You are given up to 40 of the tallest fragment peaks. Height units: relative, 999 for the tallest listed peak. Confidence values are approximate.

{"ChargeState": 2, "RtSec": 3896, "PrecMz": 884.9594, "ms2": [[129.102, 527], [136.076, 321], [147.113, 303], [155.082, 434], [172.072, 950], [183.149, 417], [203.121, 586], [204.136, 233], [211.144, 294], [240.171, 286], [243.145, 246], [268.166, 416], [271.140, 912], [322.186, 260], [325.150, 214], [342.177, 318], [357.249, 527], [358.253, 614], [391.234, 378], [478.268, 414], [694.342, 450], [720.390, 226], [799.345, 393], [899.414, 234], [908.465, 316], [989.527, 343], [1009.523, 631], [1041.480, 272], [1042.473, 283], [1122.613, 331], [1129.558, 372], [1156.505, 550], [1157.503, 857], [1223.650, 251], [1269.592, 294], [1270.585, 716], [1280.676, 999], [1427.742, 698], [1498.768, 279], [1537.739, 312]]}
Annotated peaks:
147.113 → y1 +K
391.234 → y3 +PF
478.268 → y4 +S
694.342 → y6 +SE
908.465 → y8 +TI
1009.523 → y9 +T
1122.613 → y10 +L
1223.650 → y11 +T
1280.676 → y12 +G
1427.742 → y13 +F
1498.768 → y14 +A
172.072 → b2 +GN
271.140 → b3 +V
342.177 → b4 +A
129.102 → y1-H2O
325.150 → b4-NH3
243.145 → a3
Potential peptides:
1. GNVAFGTLTTISESPFK (confidence 99%)
Elemental formula: C80H125N19O26
Calculated mass: 1767.9043 Da
Error: -0.0 ppm
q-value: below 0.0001
Neutral mass: 1767.904 Da
Stretches of unproven order: G1-N2, T10-I11, S12-E13, P15-F16

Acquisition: The sample is from Maribacter sp. MAR_2009_72. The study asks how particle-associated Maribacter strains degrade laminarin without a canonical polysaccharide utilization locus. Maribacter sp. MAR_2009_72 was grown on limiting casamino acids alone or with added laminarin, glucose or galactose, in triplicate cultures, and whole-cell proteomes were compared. Sample conditions: strain: MAR_2009_72 (DSM 29384); material: cells; medium: HaHa_100V with 0.3 g/L casamino acids; treatment: galactose; dose: 2 g/L; time: harvest at OD600 0.25. The digesting enzyme was trypsin. Instrument: Q Exactive HF (fragmentation by HCD).